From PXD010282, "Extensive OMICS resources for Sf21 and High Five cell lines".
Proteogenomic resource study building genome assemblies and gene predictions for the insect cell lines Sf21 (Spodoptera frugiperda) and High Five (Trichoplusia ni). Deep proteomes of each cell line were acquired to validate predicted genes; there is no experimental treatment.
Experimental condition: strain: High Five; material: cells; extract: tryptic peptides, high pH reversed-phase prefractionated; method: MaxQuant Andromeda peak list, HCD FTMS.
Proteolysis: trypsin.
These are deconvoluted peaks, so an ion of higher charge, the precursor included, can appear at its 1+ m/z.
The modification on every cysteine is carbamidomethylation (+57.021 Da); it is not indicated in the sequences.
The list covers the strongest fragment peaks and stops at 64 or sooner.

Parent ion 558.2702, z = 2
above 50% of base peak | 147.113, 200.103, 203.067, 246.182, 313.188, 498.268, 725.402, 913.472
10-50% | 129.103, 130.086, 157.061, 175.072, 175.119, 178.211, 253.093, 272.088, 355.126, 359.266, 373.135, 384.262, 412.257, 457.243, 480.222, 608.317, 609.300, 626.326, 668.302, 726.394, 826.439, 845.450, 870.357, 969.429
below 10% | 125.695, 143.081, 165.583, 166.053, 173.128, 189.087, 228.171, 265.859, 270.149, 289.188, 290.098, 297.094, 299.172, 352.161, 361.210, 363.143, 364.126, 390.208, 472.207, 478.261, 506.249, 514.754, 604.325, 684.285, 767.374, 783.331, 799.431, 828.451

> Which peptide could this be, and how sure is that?
SDSTVQHDVK
Confidence: very high, 99%

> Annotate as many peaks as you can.
246.182: y(2); 913.472: y(8); 203.067: b(2); 147.113: y(1); 725.402: y(6); 498.268: y(4); 826.439: y(7); 626.326: y(5); 373.135: b(4)-H2O; 870.357: b(8); 175.072: a(2); 457.243: y(8)++; 129.103: y(1)-H2O; 480.222: internal-VQHD; 609.300: y(5)-NH3; 253.093: internal-HD; 608.317: y(5)-H2O; 272.088: b(3)-H2O; 130.086: y(1)-NH3; 969.429: b(9); 361.210: y(3); 352.161: internal-HDV; 228.171: y(2)-H2O; 472.207: b(5)-H2O; 189.087: internal-ST; 514.754: y(9)++; 290.098: b(3)